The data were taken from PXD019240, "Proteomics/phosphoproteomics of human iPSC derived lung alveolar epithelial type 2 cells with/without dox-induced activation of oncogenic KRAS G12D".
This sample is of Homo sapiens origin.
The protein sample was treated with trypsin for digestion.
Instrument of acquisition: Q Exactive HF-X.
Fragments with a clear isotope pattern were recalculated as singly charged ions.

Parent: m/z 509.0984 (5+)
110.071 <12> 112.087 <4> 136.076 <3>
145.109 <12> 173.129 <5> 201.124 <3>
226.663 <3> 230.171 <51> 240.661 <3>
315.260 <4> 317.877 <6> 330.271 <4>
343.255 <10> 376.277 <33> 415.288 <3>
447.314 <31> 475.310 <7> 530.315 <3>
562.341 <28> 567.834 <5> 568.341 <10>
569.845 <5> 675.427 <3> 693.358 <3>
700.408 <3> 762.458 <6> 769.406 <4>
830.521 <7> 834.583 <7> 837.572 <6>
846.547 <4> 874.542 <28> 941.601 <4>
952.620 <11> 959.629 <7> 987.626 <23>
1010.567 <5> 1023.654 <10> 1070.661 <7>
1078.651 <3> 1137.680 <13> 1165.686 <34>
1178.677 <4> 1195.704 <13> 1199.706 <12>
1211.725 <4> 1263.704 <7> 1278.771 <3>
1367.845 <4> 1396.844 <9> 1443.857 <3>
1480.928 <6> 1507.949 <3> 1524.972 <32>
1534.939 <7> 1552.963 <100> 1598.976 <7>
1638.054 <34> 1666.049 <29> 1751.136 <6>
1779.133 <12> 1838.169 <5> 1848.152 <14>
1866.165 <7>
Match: (tmt)-SK(tmt)AELM(ox)EISEDK(tmt)TK(tmt)
Confidence: secure
Chemical formula: C99[13C]16H197N21[15N]4O35S
Calculated mass: 2540.4543 Da
Precursor mass error: +0.5 ppm
Intensity explained: 30%
Bond coverage: 9 of 13
Protein match: Lupus La protein (SSB, P05455)
Location: 75-88
Residues the ladder does not order: S1-E4, K12-T13
Marked peaks: {"cleaved tag": 230.17, "y1": 376.28, "y4++": 475.31, "b6++": 567.83, "y3": 834.58, "a4": 846.55, "b4": 874.54, "a5": 959.63, "b5": 987.63, "b6-CH4SO": 1070.66, "y5": 1078.65, "y6": 1165.69, "b7-CH4SO": 1199.71, "b7": 1263.70, "y7": 1278.77}